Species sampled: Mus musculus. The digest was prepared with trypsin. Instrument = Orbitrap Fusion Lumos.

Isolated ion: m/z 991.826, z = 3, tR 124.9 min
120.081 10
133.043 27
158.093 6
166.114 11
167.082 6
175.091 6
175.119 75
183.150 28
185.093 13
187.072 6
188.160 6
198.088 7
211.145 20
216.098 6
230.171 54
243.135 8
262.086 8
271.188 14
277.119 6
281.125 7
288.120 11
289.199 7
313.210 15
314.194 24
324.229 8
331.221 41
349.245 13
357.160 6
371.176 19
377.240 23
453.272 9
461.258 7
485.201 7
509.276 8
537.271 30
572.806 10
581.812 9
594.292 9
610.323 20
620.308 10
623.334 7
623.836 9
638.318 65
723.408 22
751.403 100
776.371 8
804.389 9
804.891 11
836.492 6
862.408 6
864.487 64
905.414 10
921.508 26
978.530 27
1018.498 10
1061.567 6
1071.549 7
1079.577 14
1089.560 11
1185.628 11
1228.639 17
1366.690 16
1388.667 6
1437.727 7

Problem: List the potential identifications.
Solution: [+229.1629]-FC[+57.0215]TLLGGTTADAMC[+57.0215]PILEFEADRR
Reliability: confident, 99%

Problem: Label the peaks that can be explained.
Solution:
F immonium: 120.081
C(cam) immonium: 133.043
y1-NH3: 158.093
y2^2: 166.114
y1: 175.119
internal-PI-CO: 183.150
internal-AD: 187.072
internal-GGT-H2O: 198.088
internal-PI: 211.145
internal-GGT: 216.098
intact tag: 230.171
internal-LE: 243.135
internal-C[+57.0215]T: 262.086
internal-EF: 277.119
internal-TAD: 288.120
y2-H2O: 313.210
y2-NH3: 314.194
internal-PIL: 324.229
y2: 331.221
a1: 349.245
internal-C[+57.0215]PI: 371.176
b1: 377.240
internal-PILE: 453.272
a2: 509.276
b2: 537.271
a3: 610.323
b3-H2O: 620.308
y10^2: 623.334
y10^2 M+1: 623.836
b3: 638.318
a4: 723.408
b4: 751.403
y6-NH3: 776.371
y13^2: 804.389
y13^2 M+1: 804.891
a5: 836.492
b5: 864.487
y7-NH3: 905.414
b6: 921.508
b7: 978.530
y8-NH3: 1018.498
b8-H2O: 1061.567
b8: 1079.577
y10-NH3: 1228.639
b11: 1366.690
y11-NH3: 1388.667
b12: 1437.727

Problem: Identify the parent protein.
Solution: V-type proton ATPase subunit d 1 (Atp6v0d1, P51863), residues 196 to 219.

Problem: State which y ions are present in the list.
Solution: y1, y2, y10 and y13.